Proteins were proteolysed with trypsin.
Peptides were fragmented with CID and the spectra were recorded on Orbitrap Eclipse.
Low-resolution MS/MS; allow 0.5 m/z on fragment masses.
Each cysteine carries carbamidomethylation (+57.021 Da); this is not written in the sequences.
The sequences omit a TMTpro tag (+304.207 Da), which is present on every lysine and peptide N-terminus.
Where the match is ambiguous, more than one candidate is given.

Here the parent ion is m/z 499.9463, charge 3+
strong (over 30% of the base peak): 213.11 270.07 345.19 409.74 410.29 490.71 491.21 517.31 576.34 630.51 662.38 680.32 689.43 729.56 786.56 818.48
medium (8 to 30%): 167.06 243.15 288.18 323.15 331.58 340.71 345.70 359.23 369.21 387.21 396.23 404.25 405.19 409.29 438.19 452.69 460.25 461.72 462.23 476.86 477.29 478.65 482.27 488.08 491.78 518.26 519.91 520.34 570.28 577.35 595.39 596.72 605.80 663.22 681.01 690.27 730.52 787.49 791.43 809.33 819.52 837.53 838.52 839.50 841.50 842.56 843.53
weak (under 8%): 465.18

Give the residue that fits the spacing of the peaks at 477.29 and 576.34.
Between the peaks lies a gap of 99.05, matching valine (V), for which the residue mass is 99.07.

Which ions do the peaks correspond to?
[(288.18, "y2 +LR"), (359.23, "y3 +A"), (460.25, "y4 +T"), (517.31, "y5 +G"), (680.32, "y6 +Y"), (340.71, "y6++"), (809.33, "y7 +E"), (405.19, "y7++"), (461.72, "y8++ +I"), (477.29, "b2 +DG"), (576.34, "b3 +V"), (689.43, "b4 +I"), (818.48, "b5 +E"), (409.74, "b5++"), (491.21, "b6++ +Y"), (519.91, "b7++ +G"), (570.28, "b8++ +T"), (605.80, "b9++ +A"), (662.38, "b10++ +L"), (518.26, "y5 M+1"), (577.35, "b3 M+1"), (690.27, "b4 M+1"), (819.52, "b5 M+1")]

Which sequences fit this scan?
DGVIEYGTALR (confidence 0.99)